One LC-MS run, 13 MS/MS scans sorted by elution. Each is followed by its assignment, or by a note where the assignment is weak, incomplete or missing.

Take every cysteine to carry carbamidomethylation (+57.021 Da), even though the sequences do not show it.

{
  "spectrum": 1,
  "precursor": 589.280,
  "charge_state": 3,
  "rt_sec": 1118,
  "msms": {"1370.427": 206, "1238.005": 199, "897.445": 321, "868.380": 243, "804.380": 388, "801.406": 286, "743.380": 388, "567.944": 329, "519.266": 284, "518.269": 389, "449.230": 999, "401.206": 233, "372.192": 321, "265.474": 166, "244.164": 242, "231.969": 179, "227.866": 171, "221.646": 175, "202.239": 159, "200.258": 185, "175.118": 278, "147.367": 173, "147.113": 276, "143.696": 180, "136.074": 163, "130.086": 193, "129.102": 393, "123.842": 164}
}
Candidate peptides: {"YRM[Oxidation]TYHPGPQGGAASR at M+1": 0.85}
Peak labels: 136.074 immonium Y; 175.118 y1; 372.192 y8^2; 449.230 y10^2; 518.269 y6; 743.380 y8; 804.380 b6-CH4SO; 868.380 b6; 897.445 y10

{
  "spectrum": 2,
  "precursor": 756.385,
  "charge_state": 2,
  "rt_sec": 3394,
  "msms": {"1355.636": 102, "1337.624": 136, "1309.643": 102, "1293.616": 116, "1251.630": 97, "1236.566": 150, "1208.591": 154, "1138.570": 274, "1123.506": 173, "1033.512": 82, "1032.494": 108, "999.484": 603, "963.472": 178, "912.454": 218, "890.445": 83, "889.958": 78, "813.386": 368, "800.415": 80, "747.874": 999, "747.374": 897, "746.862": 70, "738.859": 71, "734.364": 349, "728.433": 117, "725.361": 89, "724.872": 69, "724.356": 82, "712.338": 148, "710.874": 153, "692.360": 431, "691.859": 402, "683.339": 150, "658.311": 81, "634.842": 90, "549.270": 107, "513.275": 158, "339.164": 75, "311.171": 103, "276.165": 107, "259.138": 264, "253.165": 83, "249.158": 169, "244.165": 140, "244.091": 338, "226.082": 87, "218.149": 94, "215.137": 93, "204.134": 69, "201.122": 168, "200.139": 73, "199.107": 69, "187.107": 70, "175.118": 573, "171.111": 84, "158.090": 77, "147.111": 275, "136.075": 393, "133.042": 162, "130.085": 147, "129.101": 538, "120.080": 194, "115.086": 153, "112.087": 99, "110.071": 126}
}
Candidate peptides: {"ENVR[Methyl]SVTYCITR": 0.60}
Peak labels: 112.087 immonium R-NH3; 133.042 immonium C(cam); 136.075 immonium Y; 158.090 y1-NH3; 175.118 y1; 187.107 int. SV; 201.122 int. VT; 215.137 int. IT; 226.082 b2-H2O; 244.091 b2; 259.138 y2-NH3; 276.165 y2; 513.275 b4; 549.270 y4; 634.842 y10^2; 683.339 y11-NH3^2; 691.859 y11^2; 692.360 y11^2 M+1; 712.338 y5; 747.374 precursor-H2O^2; 747.874 precursor-NH3^2; 800.415 b7; 813.386 y6; 912.454 y7; 963.472 b8; 999.484 y8; 1123.506 b9; 1251.630 y10-NH3

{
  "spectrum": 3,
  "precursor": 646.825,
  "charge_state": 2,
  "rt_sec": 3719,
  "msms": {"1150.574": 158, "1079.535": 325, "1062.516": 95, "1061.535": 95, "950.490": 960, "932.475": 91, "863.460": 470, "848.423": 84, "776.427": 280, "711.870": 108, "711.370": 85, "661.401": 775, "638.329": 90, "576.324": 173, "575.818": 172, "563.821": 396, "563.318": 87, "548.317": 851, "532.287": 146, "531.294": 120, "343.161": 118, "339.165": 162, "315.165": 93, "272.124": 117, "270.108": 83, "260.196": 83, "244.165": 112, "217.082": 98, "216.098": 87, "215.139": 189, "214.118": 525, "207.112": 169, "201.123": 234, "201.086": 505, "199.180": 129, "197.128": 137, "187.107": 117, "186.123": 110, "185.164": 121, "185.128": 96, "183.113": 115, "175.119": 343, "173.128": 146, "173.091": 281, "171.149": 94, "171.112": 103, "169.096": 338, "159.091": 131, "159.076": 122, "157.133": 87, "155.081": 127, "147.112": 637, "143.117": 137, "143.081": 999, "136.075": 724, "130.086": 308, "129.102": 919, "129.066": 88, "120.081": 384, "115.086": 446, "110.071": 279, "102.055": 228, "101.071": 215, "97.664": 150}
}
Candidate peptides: {"AAAESSN[Deamidated]LPLYR": 0.99}
Peak labels: 102.055 immonium E; 115.086 a2; 136.075 immonium Y; 143.081 b2; 173.091 int. AE-CO; 175.119 y1; 186.123 a3; 201.086 int. AE; 214.118 b3; 217.082 int. ES; 272.124 int. AAE; 315.165 a4; 343.161 b4; 531.294 y4-NH3; 548.317 y4; 661.401 y5; 776.427 y6; 863.460 y7; 932.475 y8-H2O; 950.490 y8; 1062.516 y9-NH3; 1079.535 y9; 1150.574 y10

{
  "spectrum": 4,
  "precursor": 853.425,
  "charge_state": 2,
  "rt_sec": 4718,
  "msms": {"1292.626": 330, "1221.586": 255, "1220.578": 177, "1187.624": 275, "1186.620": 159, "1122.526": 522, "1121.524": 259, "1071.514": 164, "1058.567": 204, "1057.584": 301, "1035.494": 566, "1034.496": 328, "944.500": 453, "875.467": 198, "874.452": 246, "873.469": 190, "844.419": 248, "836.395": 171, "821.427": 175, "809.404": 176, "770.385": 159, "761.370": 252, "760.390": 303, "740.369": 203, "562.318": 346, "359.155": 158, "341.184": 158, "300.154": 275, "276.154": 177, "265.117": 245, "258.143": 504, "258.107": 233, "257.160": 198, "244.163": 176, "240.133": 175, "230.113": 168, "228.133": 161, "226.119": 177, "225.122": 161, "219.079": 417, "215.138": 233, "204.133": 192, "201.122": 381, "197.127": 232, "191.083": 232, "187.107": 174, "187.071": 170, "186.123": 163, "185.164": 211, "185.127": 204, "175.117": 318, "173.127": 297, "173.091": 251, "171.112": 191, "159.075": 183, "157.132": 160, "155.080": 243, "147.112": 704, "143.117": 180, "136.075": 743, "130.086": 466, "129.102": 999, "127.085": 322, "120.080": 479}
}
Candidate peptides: {"SMATQEIALNEQLEK at M+1": 0.95}
Peak labels: 129.102 y1-H2O; 130.086 y1-NH3; 147.112 y1; 191.083 a2; 219.079 b2; 258.143 y2-H2O; 276.154 y2; 359.155 int. TQE; 809.404 y14^2; 873.469 y7; 944.500 y8; 1057.584 y9; 1186.620 y10; 1187.624 y10 M+1

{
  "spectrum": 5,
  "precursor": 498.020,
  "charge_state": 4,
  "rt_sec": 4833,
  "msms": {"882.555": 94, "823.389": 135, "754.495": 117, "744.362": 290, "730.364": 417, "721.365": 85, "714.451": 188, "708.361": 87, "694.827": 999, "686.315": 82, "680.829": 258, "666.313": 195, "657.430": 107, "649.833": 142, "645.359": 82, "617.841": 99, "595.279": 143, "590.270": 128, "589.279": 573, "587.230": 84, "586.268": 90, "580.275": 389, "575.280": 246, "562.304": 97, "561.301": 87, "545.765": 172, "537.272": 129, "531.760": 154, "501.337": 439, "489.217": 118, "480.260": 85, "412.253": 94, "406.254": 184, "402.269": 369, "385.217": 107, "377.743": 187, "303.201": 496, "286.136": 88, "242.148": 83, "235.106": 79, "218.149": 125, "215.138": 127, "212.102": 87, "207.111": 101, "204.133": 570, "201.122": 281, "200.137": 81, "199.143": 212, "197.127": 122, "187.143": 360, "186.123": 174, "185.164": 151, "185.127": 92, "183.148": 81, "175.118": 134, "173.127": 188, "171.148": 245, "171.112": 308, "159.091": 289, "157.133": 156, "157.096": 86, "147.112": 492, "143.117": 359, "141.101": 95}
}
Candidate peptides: {"ERDADRFSLSPGGVVVVGK at M+1": 0.99}
Peak labels: 147.112 y1; 157.096 int. GV; 171.148 int. VV-CO; 173.127 int. SL-CO; 186.123 y2-H2O; 199.143 int. VV; 201.122 int. SL; 204.133 y2; 207.111 int. FS-CO; 212.102 int. PGG; 235.106 int. FS; 303.201 y3; 402.269 y4; 406.254 y9^2; 489.217 b8^2; 501.337 y5; 545.765 b9^2; 580.275 b10-H2O^2; 589.279 b10^2; 657.430 y7; 666.313 b12^2; 686.315 b13-NH3^2; 694.827 b13^2; 714.451 y8; 744.362 b14^2

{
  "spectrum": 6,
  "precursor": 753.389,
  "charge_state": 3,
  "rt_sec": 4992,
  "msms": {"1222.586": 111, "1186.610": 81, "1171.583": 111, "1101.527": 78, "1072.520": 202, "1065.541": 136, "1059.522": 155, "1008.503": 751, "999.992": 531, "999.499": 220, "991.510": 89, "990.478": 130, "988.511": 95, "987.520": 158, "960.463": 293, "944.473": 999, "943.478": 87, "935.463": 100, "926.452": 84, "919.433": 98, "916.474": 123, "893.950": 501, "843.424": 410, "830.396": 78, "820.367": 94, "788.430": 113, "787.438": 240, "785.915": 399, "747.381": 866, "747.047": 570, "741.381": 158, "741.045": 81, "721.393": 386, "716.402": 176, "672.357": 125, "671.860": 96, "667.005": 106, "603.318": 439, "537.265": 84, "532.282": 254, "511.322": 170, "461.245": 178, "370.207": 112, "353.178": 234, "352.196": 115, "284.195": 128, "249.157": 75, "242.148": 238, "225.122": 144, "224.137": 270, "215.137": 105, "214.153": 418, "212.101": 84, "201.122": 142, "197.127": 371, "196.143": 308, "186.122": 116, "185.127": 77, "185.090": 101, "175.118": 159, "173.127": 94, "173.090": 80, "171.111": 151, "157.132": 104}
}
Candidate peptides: {"QLQTTDEVRAQAEAIAAGTGAR at M+1": 0.99}
Peak labels: 157.132 int. AI-CO; 175.118 y1; 185.127 int. AI; 214.153 a2; 224.137 b2-H2O; 225.122 b2-NH3; 242.148 b2; 352.196 b3-H2O; 353.178 b3-NH3; 370.207 b3; 461.245 y5; 532.282 y6; 603.318 y7; 671.860 y14^2; 672.357 y14^2 M+1; 716.402 y8; 721.393 y15^2; 747.047 precursor-H2O^3; 747.381 precursor-NH3^3; 785.915 y16^2; 787.438 y9; 843.424 y17^2; 893.950 y18^2; 916.474 y10; 935.463 y19-H2O^2; 944.473 y19^2; 987.520 y11; 999.499 y20-H2O^2; 999.992 y20-NH3^2; 1008.503 y20^2; 1186.610 y13

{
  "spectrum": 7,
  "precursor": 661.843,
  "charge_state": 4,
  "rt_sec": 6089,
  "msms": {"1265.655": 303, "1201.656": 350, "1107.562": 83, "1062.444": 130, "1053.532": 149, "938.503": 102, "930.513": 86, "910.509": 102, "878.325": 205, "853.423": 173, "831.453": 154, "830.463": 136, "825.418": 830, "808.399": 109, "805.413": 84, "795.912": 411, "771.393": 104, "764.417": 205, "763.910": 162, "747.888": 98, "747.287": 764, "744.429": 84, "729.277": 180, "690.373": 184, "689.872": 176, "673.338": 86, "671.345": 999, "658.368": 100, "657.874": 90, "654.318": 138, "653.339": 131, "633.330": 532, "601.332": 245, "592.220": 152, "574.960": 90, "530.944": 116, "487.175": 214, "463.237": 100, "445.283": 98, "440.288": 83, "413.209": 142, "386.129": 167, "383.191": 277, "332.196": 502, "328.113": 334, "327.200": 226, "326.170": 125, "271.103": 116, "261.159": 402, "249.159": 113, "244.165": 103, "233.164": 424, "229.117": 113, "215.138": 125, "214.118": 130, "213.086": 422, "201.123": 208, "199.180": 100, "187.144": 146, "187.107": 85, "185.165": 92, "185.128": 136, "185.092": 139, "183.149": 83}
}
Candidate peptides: {"QRITGDPGIDPDIPM[Oxidation]ELRVEFTK at M+1": 0.85}
Peak labels: 326.170 int. IDP; 328.113 int. DPD; 383.191 int. DPGI; 413.209 b8^2; 530.944 y13^3; 601.332 y10-CH4SO^2; 633.330 y10^2; 653.339 b6-H2O; 654.318 b6-NH3; 657.874 y11-CH4SO^2; 671.345 b6; 689.872 y11^2; 690.373 y11^2 M+1; 763.910 y13-CH4SO^2; 764.417 y13-CH4SO^2 M+1; 795.912 y13^2; 808.399 b8-NH3; 825.418 b8; 853.423 y14^2; 910.509 a9; 938.503 b9; 1053.532 b10; 1201.656 y10-CH4SO; 1265.655 y10

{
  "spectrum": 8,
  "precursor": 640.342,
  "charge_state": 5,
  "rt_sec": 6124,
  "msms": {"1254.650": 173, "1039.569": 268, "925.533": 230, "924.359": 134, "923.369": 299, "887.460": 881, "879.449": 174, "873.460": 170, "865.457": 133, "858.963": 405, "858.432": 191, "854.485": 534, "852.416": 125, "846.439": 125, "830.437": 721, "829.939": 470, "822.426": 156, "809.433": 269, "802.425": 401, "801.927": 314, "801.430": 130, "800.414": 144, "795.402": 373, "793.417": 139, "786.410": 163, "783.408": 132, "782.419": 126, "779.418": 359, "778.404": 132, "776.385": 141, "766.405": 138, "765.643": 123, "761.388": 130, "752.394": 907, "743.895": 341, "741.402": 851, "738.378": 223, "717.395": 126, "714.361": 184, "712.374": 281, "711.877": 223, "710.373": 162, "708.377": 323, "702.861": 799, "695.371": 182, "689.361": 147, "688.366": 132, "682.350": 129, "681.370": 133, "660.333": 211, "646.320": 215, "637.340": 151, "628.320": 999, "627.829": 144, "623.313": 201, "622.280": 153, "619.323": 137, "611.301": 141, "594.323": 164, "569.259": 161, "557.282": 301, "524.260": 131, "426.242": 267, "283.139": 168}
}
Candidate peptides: {"AINDHAADDIRVLVVGNPANTNALIAMHAAK at M+2": 0.99}
Peak labels: 283.139 int. NPA; 426.242 y4; 557.282 y5; 611.301 y6-NH3; 619.323 y12-NH3^2; 627.829 y12^2; 628.320 y6; 646.320 b12^2; 702.861 b13^2; 711.877 y14^2; 712.374 y14^2 M+1; 741.402 y7; 752.394 b14^2; 793.417 b15-NH3^2; 801.927 b15^2; 802.425 b15^2 M+1; 830.437 b16^2; 854.485 y8; 887.460 b17^2; 923.369 b9; 925.533 y9; 1039.569 y10; 1254.650 y12

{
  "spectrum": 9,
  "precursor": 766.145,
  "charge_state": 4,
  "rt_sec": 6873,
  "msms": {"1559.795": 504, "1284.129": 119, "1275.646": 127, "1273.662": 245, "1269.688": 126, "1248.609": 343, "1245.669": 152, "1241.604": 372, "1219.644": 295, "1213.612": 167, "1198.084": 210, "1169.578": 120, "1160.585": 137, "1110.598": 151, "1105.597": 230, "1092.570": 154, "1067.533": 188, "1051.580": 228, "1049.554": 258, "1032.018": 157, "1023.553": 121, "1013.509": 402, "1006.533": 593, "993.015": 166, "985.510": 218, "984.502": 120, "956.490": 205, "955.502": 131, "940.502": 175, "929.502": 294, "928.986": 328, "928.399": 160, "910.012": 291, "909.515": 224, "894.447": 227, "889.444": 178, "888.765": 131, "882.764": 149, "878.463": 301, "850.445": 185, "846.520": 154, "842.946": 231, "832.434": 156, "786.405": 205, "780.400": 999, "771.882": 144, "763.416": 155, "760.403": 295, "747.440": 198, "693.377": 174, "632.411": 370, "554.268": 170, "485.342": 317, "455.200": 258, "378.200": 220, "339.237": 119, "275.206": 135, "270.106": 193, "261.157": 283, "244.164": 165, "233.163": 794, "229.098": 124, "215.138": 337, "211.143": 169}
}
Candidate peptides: {"LFGPGNRAPLSYPMPGWNVCVDFPIKK at M+1": 0.90}
Peak labels: 233.163 a2; 261.157 b2; 275.206 y2; 339.237 int. PIK; 455.200 int. PGWN; 485.342 y4; 554.268 int. PGWNV; 632.411 y5; 747.440 y6; 771.882 y13-NH3^2; 780.400 y13^2; 894.447 y15^2; 1006.533 y8; 1105.597 y9; 1110.598 b11; 1219.644 y10; 1245.669 a12; 1273.662 b12; 1559.795 y13

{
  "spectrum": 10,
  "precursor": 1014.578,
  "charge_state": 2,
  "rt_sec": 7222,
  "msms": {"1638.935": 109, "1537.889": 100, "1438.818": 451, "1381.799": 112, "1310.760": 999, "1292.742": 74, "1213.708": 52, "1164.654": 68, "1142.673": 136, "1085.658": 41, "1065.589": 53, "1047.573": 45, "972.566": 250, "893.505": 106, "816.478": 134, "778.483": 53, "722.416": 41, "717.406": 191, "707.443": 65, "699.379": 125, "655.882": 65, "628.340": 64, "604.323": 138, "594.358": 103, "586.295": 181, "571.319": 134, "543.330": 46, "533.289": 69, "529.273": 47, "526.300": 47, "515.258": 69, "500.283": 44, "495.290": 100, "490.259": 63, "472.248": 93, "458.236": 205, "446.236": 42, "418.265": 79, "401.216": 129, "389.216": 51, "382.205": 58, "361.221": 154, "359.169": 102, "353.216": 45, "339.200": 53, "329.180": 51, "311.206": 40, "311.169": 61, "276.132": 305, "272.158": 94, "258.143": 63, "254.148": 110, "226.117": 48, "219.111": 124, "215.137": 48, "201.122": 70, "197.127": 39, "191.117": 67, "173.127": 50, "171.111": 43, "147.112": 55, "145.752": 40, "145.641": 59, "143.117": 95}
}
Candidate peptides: {"AFGITVGAPAGIGVVLADTAVK at M+1": 0.99}
Peak labels: 143.117 int. GI-CO; 147.112 y1; 171.111 int. GI; 173.127 int. TV-CO; 191.117 a2; 197.127 int. IT-H2O; 201.122 int. TV; 215.137 int. IT; 219.111 b2; 226.117 int. GAP; 254.148 int. GIT-H2O; 258.143 int. TVG; 272.158 int. GIT; 276.132 b3; 329.180 int. TVGA; 339.200 int. PAGI; 361.221 a4; 389.216 b4; 418.265 y4; 472.248 b5-H2O; 490.259 b5; 495.290 int. PAGIGV; 533.289 y5; 543.330 y11^2; 571.319 b6-H2O; 604.323 y6; 628.340 b7-H2O; 655.882 y14^2; 699.379 b8-H2O; 717.406 y7; 816.478 y8; 972.566 y10; 1085.658 y11; 1142.673 y12; 1213.708 y13; 1292.742 b15-H2O; 1381.799 y15; 1438.818 y16; 1537.889 y17; 1638.935 y18

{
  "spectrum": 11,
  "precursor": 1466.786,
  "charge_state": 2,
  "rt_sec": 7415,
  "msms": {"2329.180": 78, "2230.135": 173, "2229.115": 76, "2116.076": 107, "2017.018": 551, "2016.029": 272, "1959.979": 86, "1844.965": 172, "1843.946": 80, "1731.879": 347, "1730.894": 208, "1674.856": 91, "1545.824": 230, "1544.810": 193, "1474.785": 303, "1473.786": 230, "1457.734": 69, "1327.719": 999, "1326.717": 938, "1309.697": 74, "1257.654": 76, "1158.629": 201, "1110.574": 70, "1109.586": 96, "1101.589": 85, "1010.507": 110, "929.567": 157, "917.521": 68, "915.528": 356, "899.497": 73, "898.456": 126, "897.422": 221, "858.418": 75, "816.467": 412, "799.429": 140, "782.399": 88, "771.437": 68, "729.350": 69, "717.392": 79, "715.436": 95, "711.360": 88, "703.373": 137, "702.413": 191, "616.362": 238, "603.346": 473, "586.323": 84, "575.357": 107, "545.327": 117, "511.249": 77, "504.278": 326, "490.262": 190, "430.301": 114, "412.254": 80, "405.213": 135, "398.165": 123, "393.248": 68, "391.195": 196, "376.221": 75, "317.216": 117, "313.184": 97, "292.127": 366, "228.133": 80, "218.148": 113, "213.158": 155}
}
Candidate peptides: {"VIYQVVNVGDLGEAFPAGGDITVADIVAK at M+2": 0.99}
Peak labels: 213.158 b2; 218.148 y2; 228.133 int. QV; 292.127 int. YQ; 313.184 int. VVN; 317.216 y3; 376.221 b3; 391.195 int. YQV; 398.165 int. PAGGD; 405.213 int. IYQ; 412.254 int. VVNV; 430.301 y4; 490.262 int. YQVV; 504.278 b4; 511.249 int. PAGGDI; 545.327 y5; 586.323 b5-NH3; 603.346 b5; 616.362 y6; 702.413 b6; 715.436 y7; 799.429 b7-NH3; 816.467 b7; 915.528 b8; 929.567 y9; 1158.629 y12; 1309.697 y14-NH3; 1326.717 y14; 1327.719 y14 M+1; 1473.786 y15; 1474.785 y15 M+1; 1544.810 y16; 1545.824 y16 M+1; 1730.894 y18; 1843.946 y19; 1844.965 y19 M+1; 2016.029 y21; 2017.018 y21 M+1; 2229.115 y23; 2230.135 y23 M+1

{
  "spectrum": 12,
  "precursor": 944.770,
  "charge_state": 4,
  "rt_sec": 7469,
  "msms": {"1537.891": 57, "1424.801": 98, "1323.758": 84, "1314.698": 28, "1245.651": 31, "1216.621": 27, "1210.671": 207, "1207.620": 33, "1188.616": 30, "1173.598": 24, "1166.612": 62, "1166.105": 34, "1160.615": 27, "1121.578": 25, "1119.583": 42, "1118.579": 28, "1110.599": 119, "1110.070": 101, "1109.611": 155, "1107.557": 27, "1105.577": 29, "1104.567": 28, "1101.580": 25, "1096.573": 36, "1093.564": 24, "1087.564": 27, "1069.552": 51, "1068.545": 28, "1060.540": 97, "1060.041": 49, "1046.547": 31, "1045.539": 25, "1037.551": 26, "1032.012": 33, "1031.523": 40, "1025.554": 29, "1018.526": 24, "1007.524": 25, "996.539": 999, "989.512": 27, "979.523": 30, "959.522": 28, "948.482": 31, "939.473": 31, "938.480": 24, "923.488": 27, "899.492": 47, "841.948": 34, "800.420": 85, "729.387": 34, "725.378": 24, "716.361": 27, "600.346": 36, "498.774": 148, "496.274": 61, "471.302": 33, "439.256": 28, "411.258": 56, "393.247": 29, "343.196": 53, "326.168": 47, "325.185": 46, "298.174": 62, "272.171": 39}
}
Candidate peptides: {"QLTLGYGLALDQISARYTDGVLTLTIPVAEEAKPR at M+3": 0.90}
Peak labels: 272.171 y2; 325.185 b3-H2O; 326.168 b3-NH3; 343.196 b3; 411.258 int. TIPV; 439.256 b4-NH3; 471.302 y4; 496.274 b5-NH3; 498.774 y9^2; 600.346 y5; 716.361 b7-NH3; 729.387 y6; 800.420 y7; 899.492 y8; 923.488 b17-H2O^2; 979.523 y9-NH3; 996.539 y9; 1031.523 b19-H2O^2; 1032.012 b19-NH3^2; 1060.041 b20-H2O^2; 1060.540 b20-NH3^2; 1109.611 y10; 1110.070 b21-NH3^2; 1118.579 b21^2; 1166.105 b22-H2O^2; 1166.612 b22-NH3^2; 1210.671 y11; 1314.698 y24^2; 1323.758 y12; 1424.801 y13; 1537.891 y14

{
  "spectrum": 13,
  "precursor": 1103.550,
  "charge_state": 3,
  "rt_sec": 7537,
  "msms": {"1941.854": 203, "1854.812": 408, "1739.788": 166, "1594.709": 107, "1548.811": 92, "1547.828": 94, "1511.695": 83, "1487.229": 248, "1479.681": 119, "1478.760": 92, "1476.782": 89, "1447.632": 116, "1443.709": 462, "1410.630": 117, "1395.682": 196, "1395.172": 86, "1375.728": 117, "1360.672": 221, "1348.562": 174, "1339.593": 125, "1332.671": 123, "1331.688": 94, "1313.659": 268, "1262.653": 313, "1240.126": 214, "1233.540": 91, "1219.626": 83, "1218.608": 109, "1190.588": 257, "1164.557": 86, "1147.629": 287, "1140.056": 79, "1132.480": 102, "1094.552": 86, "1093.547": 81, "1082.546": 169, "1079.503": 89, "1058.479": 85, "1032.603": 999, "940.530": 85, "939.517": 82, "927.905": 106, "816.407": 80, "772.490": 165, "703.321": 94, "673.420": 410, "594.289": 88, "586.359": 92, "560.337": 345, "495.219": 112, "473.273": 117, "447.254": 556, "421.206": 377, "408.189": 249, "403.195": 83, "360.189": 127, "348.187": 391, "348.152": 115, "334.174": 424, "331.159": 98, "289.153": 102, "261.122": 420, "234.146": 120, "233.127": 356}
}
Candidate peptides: {"GYISPYFVTDAERMEATLDDPYVLIVNSK at M+2": 0.99}
Peak labels: 233.127 int. PY-CO; 234.146 y2; 261.122 int. PY; 331.159 y3-NH3; 334.174 b3; 348.152 int. SPY; 348.187 y3; 360.189 int. PYV; 403.195 b4-H2O; 408.189 int. PYF; 421.206 b4; 447.254 y4; 473.273 int. PYVL; 495.219 int. SPYF; 560.337 y5; 586.359 int. PYVLI; 673.420 y6; 772.490 y7; 1032.603 y9; 1082.546 y19^2; 1140.056 y20^2; 1147.629 y10; 1190.588 y21^2; 1240.126 y22^2; 1262.653 y11; 1313.659 y23^2; 1375.728 y12; 1395.172 y24^2; 1395.682 y24^2 M+1; 1443.709 y25^2; 1476.782 y13; 1487.229 y26^2; 1547.828 y14

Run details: Palaeoproteomic analysis of dental calculus from premodern commoners buried in an urban cemetery, used to identify dietary proteins and assess the accessibility of food items. Calculus from each individual was extracted separately, and EDTA and pellet fractions were analysed by LC-MS/MS alongside bone collagen stable isotope analysis. Calculus (<10 mg) decalcified with EDTA (Tryps-IN protocol); EDTA supernatant and washed pellet fractions digested with trypsin and Lys-C, C18 StageTip cleanup; LC-MS/MS on Orbitrap Q Exactive Plus. Sample details: organism: Homo sapiens; material: dental calculus (archaeological). Peptides were generated by digestion with trypsin. Tandem mass spectra were obtained on Q Exactive Plus by means of HCD fragmentation.